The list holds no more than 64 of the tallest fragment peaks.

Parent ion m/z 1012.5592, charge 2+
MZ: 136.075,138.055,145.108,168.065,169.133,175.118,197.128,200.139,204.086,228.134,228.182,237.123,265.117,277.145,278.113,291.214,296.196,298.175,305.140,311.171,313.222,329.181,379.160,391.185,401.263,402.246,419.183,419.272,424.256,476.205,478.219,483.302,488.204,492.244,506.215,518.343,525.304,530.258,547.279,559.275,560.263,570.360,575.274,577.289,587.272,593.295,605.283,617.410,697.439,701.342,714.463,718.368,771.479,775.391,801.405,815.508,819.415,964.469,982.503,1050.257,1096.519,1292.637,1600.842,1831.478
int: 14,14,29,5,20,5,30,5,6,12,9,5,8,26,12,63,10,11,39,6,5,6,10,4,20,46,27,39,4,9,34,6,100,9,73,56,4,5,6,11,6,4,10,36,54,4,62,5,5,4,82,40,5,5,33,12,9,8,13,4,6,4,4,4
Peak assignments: y(1) at 291.214 | y(2) at 419.272 | y(3) at 518.343 | y(4) at 617.410 | y(5) at 714.463 | y(6) at 815.508 | b(1) at 305.140 | b(2) at 419.183 | b(3) at 506.215 | b(4) at 605.283 | b(5) at 718.368 | b(6) at 819.415 | b(8) at 1096.519 | y(2)-18 at 401.263 | y(2)-17 at 402.246 | y(5)-17 at 697.439 | b(3)-18 at 488.204 | b(4)-18 at 587.272 | b(5)-17 at 701.342 | b(6)-18 at 801.405 | b(7)-18 at 964.469 | b(10)-18 at 1292.637 | a(1) at 277.145 | a(2) at 391.185 | a(3) at 478.219 | a(4) at 577.289 | internal-PV-28 at 169.133 | internal-PV at 197.128 | internal-NL-28 at 200.139 | internal-NL at 228.134 | internal-TY-28 at 237.123 | internal-TY at 265.117 | internal-YN at 278.113 | internal-PVV at 296.196 | internal-TPV at 298.175 | internal-NLT-18 at 311.171 | internal-NLT at 329.181 | internal-TYN at 379.160 | internal-PVVQ at 424.256 | internal-LTYN at 492.244 | imm(Y) at 136.075 | intact tag at 145.108
Peptide candidates:
#1 (itraq4)-C(cam)NSVLTYNLTPVVQK(itraq4)	secure
Mass error: +1.1 ppm | Bond coverage: 13 of 14 | From protein: Lysosome-associated membrane glycoprotein 2 (Lamp2, P17047) | Neutral mass: 2023.104 Da | Residues the ladder does not order: Y7-N8

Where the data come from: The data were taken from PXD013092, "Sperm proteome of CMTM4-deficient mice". Organism: Mus musculus. Sample details: material: sperm; itraq mix: Cmtm4 knockout and wild type. The digestion used trypsin. These spectra were measured on Q Exactive.